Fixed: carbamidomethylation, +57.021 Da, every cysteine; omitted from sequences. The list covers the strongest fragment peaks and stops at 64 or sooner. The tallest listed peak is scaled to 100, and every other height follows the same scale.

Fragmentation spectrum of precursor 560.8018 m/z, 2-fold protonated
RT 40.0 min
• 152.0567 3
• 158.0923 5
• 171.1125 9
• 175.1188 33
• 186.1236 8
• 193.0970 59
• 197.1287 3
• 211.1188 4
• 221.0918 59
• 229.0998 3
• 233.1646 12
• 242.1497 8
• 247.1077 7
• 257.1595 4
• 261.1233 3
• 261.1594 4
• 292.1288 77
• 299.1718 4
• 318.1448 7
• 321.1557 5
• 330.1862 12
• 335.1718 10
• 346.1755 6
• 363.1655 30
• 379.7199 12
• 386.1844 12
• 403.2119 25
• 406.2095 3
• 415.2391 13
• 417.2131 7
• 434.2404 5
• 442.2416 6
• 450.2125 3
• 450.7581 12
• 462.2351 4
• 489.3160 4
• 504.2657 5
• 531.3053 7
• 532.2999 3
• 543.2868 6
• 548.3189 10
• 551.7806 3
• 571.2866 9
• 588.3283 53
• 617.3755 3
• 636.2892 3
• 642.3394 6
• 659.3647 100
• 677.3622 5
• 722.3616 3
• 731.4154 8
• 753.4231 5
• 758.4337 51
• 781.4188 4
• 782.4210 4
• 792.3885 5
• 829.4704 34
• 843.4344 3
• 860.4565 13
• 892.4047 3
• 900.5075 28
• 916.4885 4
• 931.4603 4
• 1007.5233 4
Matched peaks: 175.1188: y1; 403.2119: y3; 531.3053: y4; 588.3283: y5; 659.3647: y6; 330.1862: y6^2; 758.4337: y7; 379.7199: y7^2; 829.4704: y8; 415.2391: y8^2; 900.5075: y9; 450.7581: y9^2; 221.0918: b2; 292.1288: b3; 363.1655: b4; 462.2351: b5; 158.0923: y1-NH3; 386.1844: y3-NH3; 642.3394: y6-NH3; 442.2416: y9-NH3^2; 193.0970: a2; 335.1718: a4; 434.2404: a5; 171.1125: int. AV; 186.1236: int. GK; 229.0998: int. PM; 242.1497: int. AAV; 257.1595: int. AGK; 299.1718: int. AVAG
Top candidate: GYAAVAGKPMR, probability 99%
Modified residues: none
Molecular formula: C49H81N15O13S
Precursor mass error: +2.8 ppm
Explained intensity: 80%
Species: Ruegeria pomeroyi
Residues whose order the peaks leave open: G1-Y2, P9-M10

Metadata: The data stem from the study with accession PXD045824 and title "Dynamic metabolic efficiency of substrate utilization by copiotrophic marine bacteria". The study covers Alteromonas macleodii and Ruegeria pomeroyi DSS-3. Conditions of this sample: strain: DSS-3; material: cells; medium: glucose + acetate. The peptides result from digestion with trypsin. Acquisition instrument: Orbitrap Fusion.